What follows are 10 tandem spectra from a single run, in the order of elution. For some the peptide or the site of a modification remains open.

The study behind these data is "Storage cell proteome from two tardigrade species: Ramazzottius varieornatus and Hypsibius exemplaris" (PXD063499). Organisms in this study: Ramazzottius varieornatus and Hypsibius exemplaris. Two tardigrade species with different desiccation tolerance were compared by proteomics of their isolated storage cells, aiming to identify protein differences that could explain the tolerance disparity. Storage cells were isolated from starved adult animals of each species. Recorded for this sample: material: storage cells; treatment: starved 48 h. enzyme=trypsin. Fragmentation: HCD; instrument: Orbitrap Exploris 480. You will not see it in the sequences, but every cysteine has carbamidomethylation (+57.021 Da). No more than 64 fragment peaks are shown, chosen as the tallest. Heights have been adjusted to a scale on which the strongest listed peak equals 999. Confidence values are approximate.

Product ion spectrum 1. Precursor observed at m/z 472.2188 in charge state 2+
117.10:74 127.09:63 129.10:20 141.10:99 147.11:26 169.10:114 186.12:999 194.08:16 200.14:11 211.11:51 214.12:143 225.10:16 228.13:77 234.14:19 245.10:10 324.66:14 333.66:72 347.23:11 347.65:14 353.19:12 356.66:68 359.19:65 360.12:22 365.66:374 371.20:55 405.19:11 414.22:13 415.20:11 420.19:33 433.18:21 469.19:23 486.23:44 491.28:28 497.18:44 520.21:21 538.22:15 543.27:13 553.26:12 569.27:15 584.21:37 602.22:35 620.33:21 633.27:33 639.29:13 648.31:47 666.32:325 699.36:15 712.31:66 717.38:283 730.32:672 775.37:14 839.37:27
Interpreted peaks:
  147.11 y1
  234.14 y2
  371.20 y3
  486.23 y4
  633.27 y5
  730.32 y6
  365.66 y6++
  415.20 y7++
  214.12 b2
  129.10 y1-H2O
  353.19 y3-H2O
  569.27 y5-CH4SO
  666.32 y6-CH4SO
  712.31 y6-H2O
  333.66 y6-CH4SO++
  356.66 y6-H2O++
  186.12 a2
  225.10 internal HS
  245.10 internal PM[Oxidation]
  360.12 internal PM[Oxidation]D
  497.18 internal PM[Oxidation]DH
  584.21 internal PM[Oxidation]DHS
Proposed peptide: NVPM[Oxidation]DHSK
Estimated confidence: 99%
Not ruled out: nothing close
Precursor mass error: +0.1 ppm
Taxon: Ramazzottius varieornatus
Stretches of unproven order: none

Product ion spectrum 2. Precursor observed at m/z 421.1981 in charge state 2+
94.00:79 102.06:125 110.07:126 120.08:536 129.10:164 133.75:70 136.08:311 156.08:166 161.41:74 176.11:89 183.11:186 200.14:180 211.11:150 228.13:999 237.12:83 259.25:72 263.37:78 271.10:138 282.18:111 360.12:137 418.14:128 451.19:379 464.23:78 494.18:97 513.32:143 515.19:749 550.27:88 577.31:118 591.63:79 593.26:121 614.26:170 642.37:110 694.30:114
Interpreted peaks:
  156.08 y1
  271.10 y2
  418.14 y3
  515.19 y4
  614.26 y5
  228.13 b2
  451.19 y4-CH4SO
  550.27 y5-CH4SO
  211.11 b2-NH3
  200.14 a2
  360.12 internal PM[Oxidation]D
  110.07 imm(H)
Proposed peptide: LNVPM[Oxidation]DH
Estimated confidence: 98%
Not ruled out: nothing close
Precursor mass error: +2.0 ppm
Stretches of unproven order: L1-N2

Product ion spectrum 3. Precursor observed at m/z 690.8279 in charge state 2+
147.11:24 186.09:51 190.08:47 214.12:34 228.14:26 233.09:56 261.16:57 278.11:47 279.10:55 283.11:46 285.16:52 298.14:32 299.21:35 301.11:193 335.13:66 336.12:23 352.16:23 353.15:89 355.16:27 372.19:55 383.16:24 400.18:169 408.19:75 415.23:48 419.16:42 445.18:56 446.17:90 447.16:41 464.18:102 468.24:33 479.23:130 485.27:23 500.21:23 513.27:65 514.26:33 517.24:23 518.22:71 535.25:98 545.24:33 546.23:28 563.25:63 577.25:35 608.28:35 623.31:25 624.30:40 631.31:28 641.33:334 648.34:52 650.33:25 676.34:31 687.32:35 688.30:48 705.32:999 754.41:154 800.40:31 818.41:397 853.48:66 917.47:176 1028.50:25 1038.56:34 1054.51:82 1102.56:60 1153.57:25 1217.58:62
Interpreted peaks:
  147.11 y1
  261.16 y2
  408.19 y3
  479.23 y4
  608.28 y5
  705.32 y6
  818.41 y7
  917.47 y8
  1102.56 y10
  1217.58 y11
  279.10 b2
  336.12 b3
  464.18 b4
  563.25 b5
  676.34 b6
  415.23 y4-CH4SO
  641.33 y6-CH4SO
  687.32 y6-H2O
  688.30 y6-NH3
  754.41 y7-CH4SO
  800.40 y7-H2O
  853.48 y8-CH4SO
  1028.50 y9-NH3
  514.26 y9-H2O++
  1038.56 y10-CH4SO
  446.17 b4-H2O
  447.16 b4-NH3
  545.24 b5-H2O
  535.25 a5
  186.09 internal GQ
  228.14 internal QV
  285.16 internal GQV
  298.14 internal PEA
  301.11 internal N[Deamidated]GQ
  400.18 internal N[Deamidated]GQV
Proposed peptide: YN[Deamidated]GQVLPEAM[Oxidation]NK
Estimated confidence: 99%
Not ruled out: nothing close
Precursor mass error: +1.5 ppm
Taxon: Ramazzottius varieornatus
Stretches of unproven order: none

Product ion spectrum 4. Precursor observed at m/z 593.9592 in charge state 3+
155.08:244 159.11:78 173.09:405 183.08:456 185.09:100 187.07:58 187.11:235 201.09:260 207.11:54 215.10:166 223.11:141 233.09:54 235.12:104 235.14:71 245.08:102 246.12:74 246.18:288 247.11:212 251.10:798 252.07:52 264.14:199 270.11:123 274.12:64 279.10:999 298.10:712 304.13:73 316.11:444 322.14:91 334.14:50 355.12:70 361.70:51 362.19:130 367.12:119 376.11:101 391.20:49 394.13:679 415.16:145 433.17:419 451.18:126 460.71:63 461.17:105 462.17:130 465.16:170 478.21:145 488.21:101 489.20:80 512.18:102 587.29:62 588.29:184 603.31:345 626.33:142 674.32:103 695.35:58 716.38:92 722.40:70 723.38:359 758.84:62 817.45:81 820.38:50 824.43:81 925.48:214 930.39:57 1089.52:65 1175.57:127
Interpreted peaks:
  246.18 y2
  626.33 y5
  723.38 y6
  362.19 y6++
  824.43 y7
  925.48 y8
  1175.57 y10
  588.29 y10++
  391.20 b3
  274.12 b2-H2O
  488.21 b4-H2O
  489.20 b4-NH3
  587.29 b5-H2O
  674.32 b6-H2O
  758.84 b13-H2O++
  264.14 a2
Proposed peptide: QYVDVSYTTPHQN[Deamidated]VK
Estimated confidence: 75%
Not ruled out: QYVDVSYTTPHQ[Deamidated]NVK 20%
Taxon: Ramazzottius varieornatus

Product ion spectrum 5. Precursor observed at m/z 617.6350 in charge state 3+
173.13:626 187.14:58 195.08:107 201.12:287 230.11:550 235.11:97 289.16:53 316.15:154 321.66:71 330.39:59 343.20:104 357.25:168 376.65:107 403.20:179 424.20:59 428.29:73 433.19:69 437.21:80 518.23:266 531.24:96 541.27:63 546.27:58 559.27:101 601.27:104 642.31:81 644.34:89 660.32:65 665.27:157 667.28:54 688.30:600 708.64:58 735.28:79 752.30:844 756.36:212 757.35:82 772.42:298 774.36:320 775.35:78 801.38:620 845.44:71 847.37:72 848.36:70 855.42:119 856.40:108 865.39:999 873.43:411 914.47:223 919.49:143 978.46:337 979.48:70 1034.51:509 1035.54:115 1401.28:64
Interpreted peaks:
  289.16 y2
  403.20 y3
  518.23 y4
  665.27 y5
  752.30 y6
  376.65 y6++
  865.39 y7
  433.19 y7++
  978.46 y8
  230.11 b2
  343.20 b3
  559.27 b5
  660.32 b6
  774.36 b7
  873.43 b8
  601.27 y5-CH4SO
  688.30 y6-CH4SO
  735.28 y6-NH3
  801.38 y7-CH4SO
  847.37 y7-H2O
  848.36 y7-NH3
  914.47 y8-CH4SO
  642.31 b6-H2O
  756.36 b7-H2O
  855.42 b8-H2O
  856.40 b8-NH3
  845.44 a8
  173.13 internal IS-CO
  201.12 internal IS
Proposed peptide: TQISETNVILSM[Oxidation]DNNR
Estimated confidence: 99%
Not ruled out: nothing close
Precursor mass error: -0.4 ppm
Taxon: Homo sapiens
Stretches of unproven order: T1-Q2, S4-E5, N15-R16

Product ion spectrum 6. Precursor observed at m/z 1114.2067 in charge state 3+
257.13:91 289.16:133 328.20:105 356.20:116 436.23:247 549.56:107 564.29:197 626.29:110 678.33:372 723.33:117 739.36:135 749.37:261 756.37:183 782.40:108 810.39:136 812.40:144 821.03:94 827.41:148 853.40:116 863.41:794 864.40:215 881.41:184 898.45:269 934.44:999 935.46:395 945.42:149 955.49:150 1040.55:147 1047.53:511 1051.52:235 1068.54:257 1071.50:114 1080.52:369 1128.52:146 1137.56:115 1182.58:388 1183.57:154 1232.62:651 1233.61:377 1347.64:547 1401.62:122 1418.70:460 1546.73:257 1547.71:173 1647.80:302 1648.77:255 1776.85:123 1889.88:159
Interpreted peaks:
  289.16 y2
  436.23 y3
  564.29 y4
  678.33 y5
  749.37 y6
  863.41 y7
  934.44 y8
  1047.53 y9
  1232.62 y11
  1347.64 y12
  1418.70 y13
  1546.73 y14
  1647.80 y15
  1889.88 y18
  257.13 b3
  356.20 b4
  756.37 b8
  827.41 b9
  898.45 b10
  1068.54 b12
  1182.58 b13
  1401.62 y13-NH3
  1071.50 y21-NH3++
  1128.52 y22-NH3++
  810.39 b9-NH3
  881.41 b10-NH3
  1051.52 b12-NH3
  1776.85 b20-H2O
  1040.55 a12
Proposed peptide: AQGVSANQAAGINPTANGATQAN[Deamidated]GQLANANQFNR
Estimated confidence: 95%
Not ruled out: nothing close
Precursor mass error: +1.3 ppm
Taxon: Ramazzottius varieornatus
Stretches of unproven order: A1-G3, S5-Q8, G11-I12, P14-A16, N17-A19, G24-Q25, N33-R34

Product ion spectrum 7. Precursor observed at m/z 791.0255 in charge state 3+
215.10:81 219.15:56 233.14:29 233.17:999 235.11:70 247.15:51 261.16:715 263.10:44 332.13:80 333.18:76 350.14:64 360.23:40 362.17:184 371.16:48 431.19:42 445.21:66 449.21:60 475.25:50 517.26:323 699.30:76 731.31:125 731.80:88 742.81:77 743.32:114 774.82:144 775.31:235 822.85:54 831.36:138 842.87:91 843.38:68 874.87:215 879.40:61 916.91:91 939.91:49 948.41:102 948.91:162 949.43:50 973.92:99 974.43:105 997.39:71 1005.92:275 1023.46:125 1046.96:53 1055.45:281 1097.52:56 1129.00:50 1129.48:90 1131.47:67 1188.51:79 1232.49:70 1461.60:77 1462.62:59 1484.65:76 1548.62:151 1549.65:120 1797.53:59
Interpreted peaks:
  333.18 y3
  517.26 y5
  879.40 y8
  1131.47 y10
  1188.51 y11
  1461.60 y14
  731.31 y14++
  1548.62 y15
  774.82 y15++
  831.36 y16++
  874.87 y17++
  948.41 y18++
  1005.92 y19++
  1055.45 y20++
  1129.00 y21++
  261.16 b2
  360.23 b3
  475.25 b4
  431.19 y8-H2O++
  699.30 y14-CH4SO++
  742.81 y15-CH4SO++
  822.85 y16-NH3++
  973.92 y19-CH4SO++
  997.39 y19-NH3++
  1023.46 y20-CH4SO++
  1046.96 y20-NH3++
  233.17 a2
  215.10 internal VD
  219.15 internal FV-CO
  235.11 internal FS
  247.15 internal FV
  263.10 internal DF
  332.13 internal SM[Oxidation]P
  350.14 internal DFS
  362.17 internal FVD
  371.16 internal PSGE
  449.21 internal VDFS
  743.32 y15-CH4SO++ 13C
  948.91 y18++ 13C
Proposed peptide: IFVDFSLSGSEGHDQSM[Oxidation]PSGEK via the M+1 peak
Estimated confidence: 98%
Not ruled out: nothing close
Taxon: Ramazzottius varieornatus
Stretches of unproven order: G9-E11, H13-D14, Q15-M17, P18-S19, G20-K22

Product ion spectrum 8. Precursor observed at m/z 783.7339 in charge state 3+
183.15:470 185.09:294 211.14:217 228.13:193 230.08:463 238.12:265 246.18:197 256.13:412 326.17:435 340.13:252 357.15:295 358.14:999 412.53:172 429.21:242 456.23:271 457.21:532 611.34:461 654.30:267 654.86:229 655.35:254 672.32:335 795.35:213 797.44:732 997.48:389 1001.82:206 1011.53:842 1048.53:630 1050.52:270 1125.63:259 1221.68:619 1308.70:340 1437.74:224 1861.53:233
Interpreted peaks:
  246.18 y2
  797.44 y7
  1011.53 y9
  1221.68 y11
  611.34 y11++
  1308.70 y12
  654.86 y12++
  1437.74 y13
  230.08 b2
  358.14 b3
  457.21 b4
  340.13 b3-H2O
  795.35 b8-H2O
  183.15 internal PI-CO
  185.09 internal SP
  211.14 internal PI
  228.13 internal QV
  238.12 internal PTG-H2O
  256.13 internal PTG
  326.17 internal PID
Proposed peptide: NN[Deamidated]QVPTGTVESPIDVTSTYVVK
Estimated confidence: 65%
Not ruled out: N[Deamidated]NQVPTGTVESPIDVTSTYVVK 25%
Taxon: Ramazzottius varieornatus

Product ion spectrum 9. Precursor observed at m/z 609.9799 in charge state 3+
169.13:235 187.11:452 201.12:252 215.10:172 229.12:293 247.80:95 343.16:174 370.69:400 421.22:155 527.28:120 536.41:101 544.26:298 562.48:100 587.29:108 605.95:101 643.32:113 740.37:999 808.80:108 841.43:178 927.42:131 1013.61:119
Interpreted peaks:
  544.26 y5
  643.32 y6
  740.37 y7
  370.69 y7++
  841.43 y8
  421.22 y8++
  215.10 b2
  343.16 b3
  527.28 b5
  187.11 a2
Proposed peptide: DVQLALEFATPVNT[Dehydrated]DGR
Estimated confidence: 25%
Not ruled out: DVQLALEFATPVNTD[Dehydrated]GR 10%; another sequence or form 65%

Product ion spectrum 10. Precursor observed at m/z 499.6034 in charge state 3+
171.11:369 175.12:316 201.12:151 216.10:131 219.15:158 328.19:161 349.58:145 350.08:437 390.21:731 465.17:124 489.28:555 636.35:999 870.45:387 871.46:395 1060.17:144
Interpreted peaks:
  175.12 y1
  390.21 y3
  489.28 y4
  636.35 y5
  870.45 y7
  171.11 b2
  216.10 internal QS
  871.46 y7 13C
Proposed peptide: AVVDIQSFFVSQR via the M+1 peak
Estimated confidence: 99%
Not ruled out: nothing close
Taxon: Ramazzottius varieornatus
Stretches of unproven order: A1-V2, V3-Q6, S7-F8, S11-Q12